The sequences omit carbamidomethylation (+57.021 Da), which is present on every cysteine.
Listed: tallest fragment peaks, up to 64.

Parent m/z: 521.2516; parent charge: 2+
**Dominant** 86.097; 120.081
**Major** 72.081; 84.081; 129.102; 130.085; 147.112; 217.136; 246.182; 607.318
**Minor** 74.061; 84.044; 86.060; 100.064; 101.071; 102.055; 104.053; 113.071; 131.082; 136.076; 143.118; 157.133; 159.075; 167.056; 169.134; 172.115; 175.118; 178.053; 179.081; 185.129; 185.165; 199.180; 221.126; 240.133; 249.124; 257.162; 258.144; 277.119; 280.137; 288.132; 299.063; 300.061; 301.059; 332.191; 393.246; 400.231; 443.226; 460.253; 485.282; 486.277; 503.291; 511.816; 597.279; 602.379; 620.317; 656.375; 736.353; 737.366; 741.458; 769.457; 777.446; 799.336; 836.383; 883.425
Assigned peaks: imm T (74.061), imm E-H2O (84.044), imm K-NH3 (84.081), imm Q (101.071), imm E (102.055), imm F (120.081), y1-H2O (129.102), y1-NH3 (130.085), a2 (131.082), y1 (147.112), b2 (159.075), y2-H2O (257.162), y2-NH3 (258.144), b3-H2O (288.132), y3 (332.191), y4-NH3 (443.226), y4 (460.253), y5 (607.318), y6 (736.353), y7 (883.425)
Matches: {"GTFEFQGQK": "99%"}
Modified residues: none
Calculated mass: 1040.4927 Da
Mass error: -3.9 ppm
Explained intensity: 45%
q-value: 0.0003
From protein: Delta-1-pyrroline-5-carboxylate dehydrogenase, mitochondrial (PUT2, P07275)
Taxon: Saccharomyces cerevisiae
Order taken from the database: G1-T2, G7-Q8

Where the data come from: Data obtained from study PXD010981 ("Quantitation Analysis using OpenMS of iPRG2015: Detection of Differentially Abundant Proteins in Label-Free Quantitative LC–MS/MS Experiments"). Sampled organism(s): Saccharomyces cerevisiae. Recorded for this sample: strain: S288c (ATCC 204508); material: tryptic digest of whole cells with spiked-in protein digests; spike-in mixture: sample 1. Digestion: trypsin. Peptides were fragmented with HCD and the spectra were recorded on Q Exactive.